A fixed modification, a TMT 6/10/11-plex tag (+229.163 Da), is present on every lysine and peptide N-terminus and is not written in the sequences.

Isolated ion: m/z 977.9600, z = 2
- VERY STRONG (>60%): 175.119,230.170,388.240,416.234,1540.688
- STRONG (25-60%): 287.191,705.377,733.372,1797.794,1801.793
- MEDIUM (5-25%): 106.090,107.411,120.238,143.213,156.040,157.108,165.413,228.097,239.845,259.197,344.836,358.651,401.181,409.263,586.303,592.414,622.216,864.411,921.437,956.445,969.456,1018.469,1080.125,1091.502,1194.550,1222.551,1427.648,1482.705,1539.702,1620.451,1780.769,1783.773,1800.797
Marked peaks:
  416.23 b_2
  388.24 a_2
  175.12 y_1
  230.17 cleaved tag
  733.37 b_5
  287.19 b_1
  705.38 a_5
  1222.55 y_13
  864.41 b_6
  969.46 precursor-17(2+)
  1091.50 y_12
  921.44 b_7
  586.30 b_4
  1539.70 y_16
  259.20 a_1
  157.11 y_1-18
Interpretation: GEP[+15.9949]GFMGNTGATGSVGDR (90%)
Formula: C77[13C]4H128N23[15N]O30S; Observed mass: 1953.905 Da

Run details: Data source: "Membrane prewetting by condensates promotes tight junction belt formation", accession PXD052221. The sample is from Canis lupus familiaris. Experimental condition: strain: MDCK-II. Peptides were produced with trypsin as the protease. Note that the instrument was Orbitrap Fusion Lumos.